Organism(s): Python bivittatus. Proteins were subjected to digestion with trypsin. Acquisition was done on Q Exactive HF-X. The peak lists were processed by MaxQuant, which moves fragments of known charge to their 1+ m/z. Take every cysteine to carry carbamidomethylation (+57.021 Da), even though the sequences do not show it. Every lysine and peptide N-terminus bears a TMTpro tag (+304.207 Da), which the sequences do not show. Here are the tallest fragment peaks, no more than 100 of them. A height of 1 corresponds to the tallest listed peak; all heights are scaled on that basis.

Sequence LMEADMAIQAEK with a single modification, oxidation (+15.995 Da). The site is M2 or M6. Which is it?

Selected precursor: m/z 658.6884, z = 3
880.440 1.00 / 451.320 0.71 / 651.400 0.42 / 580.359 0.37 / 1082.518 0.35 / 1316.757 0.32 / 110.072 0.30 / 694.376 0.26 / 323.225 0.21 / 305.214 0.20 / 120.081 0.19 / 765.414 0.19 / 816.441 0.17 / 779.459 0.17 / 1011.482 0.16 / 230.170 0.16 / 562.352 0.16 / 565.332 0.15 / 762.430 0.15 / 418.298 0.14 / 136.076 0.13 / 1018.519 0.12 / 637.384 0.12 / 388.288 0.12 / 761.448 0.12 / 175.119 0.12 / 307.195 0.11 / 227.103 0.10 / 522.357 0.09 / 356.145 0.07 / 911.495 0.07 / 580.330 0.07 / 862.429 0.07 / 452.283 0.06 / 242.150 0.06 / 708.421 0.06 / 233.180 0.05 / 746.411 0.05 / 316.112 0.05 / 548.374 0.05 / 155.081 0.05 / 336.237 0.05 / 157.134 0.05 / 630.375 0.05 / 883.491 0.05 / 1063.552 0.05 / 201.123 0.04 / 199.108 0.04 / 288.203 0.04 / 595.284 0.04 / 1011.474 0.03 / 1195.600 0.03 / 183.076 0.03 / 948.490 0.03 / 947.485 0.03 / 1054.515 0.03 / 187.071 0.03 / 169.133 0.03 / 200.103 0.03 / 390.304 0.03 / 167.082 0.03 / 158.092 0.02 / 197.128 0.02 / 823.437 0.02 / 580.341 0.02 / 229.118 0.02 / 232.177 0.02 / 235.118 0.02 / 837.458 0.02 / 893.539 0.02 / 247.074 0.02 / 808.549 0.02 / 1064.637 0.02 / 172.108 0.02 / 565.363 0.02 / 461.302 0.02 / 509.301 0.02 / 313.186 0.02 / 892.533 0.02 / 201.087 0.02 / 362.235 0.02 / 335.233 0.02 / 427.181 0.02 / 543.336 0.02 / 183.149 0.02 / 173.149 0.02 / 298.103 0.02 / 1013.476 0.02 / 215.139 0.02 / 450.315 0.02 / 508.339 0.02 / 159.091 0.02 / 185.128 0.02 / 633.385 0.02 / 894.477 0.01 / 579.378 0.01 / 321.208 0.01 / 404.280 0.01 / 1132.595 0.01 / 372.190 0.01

The assignment to M2 agrees with b3 at 694.376, b4 at 765.414 and b5 at 880.440, while the assignment to M6 does not. The modification is located at M2, i.e. LM(+15.99)EADMAIQAEK.

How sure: 99%
Assigned peaks:
157.134: internal AI-28
172.108: internal QA-28
183.076: internal EA-18
185.128: internal AI
187.071: internal AD
200.103: internal QA
201.087: internal EA
242.150: internal IQ
247.074: internal DM
298.103: internal EAD-18
305.214: intact tag
313.186: internal AIQ
316.112: internal EAD
390.304: a1
418.298: b1
451.320: y1
562.352: y2-18
565.332: b2
580.359: y2
630.375: b3-64
633.385: y3-18
651.400: y3
694.376: b3
761.448: y4-18
762.430: y4-17
765.414: b4
779.459: y4
816.441: b5-64
862.429: b5-18
880.440: b5
947.485: b6-64
948.490: b6-64+i
1011.482: b6
1018.519: b7-64
1082.518: b7
1195.600: b8